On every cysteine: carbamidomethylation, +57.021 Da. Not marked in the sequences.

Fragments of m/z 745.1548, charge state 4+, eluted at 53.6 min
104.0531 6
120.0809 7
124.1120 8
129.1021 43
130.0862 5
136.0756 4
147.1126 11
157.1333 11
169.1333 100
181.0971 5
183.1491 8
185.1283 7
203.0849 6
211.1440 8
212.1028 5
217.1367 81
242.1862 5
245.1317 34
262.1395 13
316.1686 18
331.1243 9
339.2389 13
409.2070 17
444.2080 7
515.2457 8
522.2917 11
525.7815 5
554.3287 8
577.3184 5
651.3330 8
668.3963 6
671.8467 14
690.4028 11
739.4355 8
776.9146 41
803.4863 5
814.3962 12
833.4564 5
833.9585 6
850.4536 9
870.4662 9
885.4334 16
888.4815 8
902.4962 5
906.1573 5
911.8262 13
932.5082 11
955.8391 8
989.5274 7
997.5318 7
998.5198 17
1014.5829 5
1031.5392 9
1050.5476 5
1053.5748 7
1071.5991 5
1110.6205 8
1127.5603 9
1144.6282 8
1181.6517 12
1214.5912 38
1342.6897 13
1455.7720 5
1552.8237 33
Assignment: LMALSNEIKNPTIPLKSELAYEIFDK (prob. 0.99)
Mods: none
Molecular formula: C136H221N31O41S
Monoisotopic mass: 2976.5882 Da
Mass error: +0.6 ppm
Intensity explained: 70%
Bonds covered: 20 of 25
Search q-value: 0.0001
Organism: Homo sapiens
Neutral mass: 2976.590 Da
Order not fixed by the main ion series: L1-M2, S5-I8, P11-T12
Peaks accounted for: 104.0531 imm(M), 120.0809 imm(F), 129.1021 y1-H2O, 130.0862 y1-NH3, 136.0756 imm(Y), 147.1126 y1, 157.1333 internal AL-CO, 183.1491 internal IP-CO, 185.1283 internal AL, 203.0849 internal MA, 211.1440 internal IP, 212.1028 internal NP, 217.1367 a2, 245.1317 b2, 262.1395 y2, 316.1686 b3, 331.1243 internal SNE, 339.2389 internal PLK, 409.2070 y3, 444.2080 internal LSNE, 522.2917 y4, 651.3330 y5, 668.3963 internal PLKSEL, 671.8467 y11++, 776.9146 y13++, 814.3962 y6, 833.4564 y14++, 833.9585 y14++ isotope, 850.4536 y22+++, 885.4334 y7, 906.1573 b24+++, 911.8262 y24+++, 932.5082 y16++, 989.5274 y17++, 998.5198 y8, 1053.5748 y18++, 1127.5603 y9, 1214.5912 y10, 1342.6897 y11, 1455.7720 y12, 1552.8237 y13
Likely co-fragmented peptide: KIWCFGPDGTGPNILTDITK/3 at m/z 745.05, with 242.1862 b2, 577.3184 y5, 690.4028 y6, 803.4863 y7, 1014.5829 y9, 1071.5991 y10

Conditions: Organism: Homo sapiens. Experimental condition: material: right atrium biopsy; clinical group: mitral valve regurgitation; fraction: 5. Digestion of the proteins employed trypsin. Setup: Q Exactive, HCD.